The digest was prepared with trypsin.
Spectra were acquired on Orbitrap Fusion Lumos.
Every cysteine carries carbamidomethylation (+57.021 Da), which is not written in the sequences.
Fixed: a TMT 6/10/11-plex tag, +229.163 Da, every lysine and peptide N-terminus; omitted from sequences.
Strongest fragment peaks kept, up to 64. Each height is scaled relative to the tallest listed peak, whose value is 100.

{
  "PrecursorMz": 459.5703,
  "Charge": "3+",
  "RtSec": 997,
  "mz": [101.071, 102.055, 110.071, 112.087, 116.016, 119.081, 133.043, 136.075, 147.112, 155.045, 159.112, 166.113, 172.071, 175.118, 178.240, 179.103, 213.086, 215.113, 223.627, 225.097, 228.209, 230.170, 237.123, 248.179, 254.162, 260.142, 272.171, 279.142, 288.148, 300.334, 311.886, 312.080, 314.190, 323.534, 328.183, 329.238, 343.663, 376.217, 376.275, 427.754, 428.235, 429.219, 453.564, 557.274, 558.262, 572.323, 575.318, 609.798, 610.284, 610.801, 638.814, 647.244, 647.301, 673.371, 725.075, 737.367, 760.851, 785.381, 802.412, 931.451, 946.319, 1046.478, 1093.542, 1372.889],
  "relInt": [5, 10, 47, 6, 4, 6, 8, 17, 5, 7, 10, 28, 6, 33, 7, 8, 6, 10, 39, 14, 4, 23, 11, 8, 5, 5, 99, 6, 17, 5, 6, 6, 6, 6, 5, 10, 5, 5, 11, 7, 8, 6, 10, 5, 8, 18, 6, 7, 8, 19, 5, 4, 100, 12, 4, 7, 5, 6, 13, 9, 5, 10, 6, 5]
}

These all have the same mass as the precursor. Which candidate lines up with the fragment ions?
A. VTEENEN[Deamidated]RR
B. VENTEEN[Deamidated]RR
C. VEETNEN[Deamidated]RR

Answer: B

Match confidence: confident
Assigned peaks: 175.118 y1, 166.113 y2 2+, 223.627 y3 2+, 288.148 y4 2+, 329.238 b1, 572.323 b3, 673.371 b4, 802.412 b5, 931.451 b6, 1046.478 b7, 314.190 y2-NH3, 428.235 y3-H2O, 429.219 y3-NH3, 215.113 y3-NH3 2+, 557.274 y4-H2O, 558.262 y4-NH3, 279.142 y4-H2O 2+, 343.663 y5-H2O 2+, 785.381 b5-NH3, 453.564 precursor-H2O 3+, 102.055 immonium E, 112.087 immonium R-NH3, 230.170 intact tag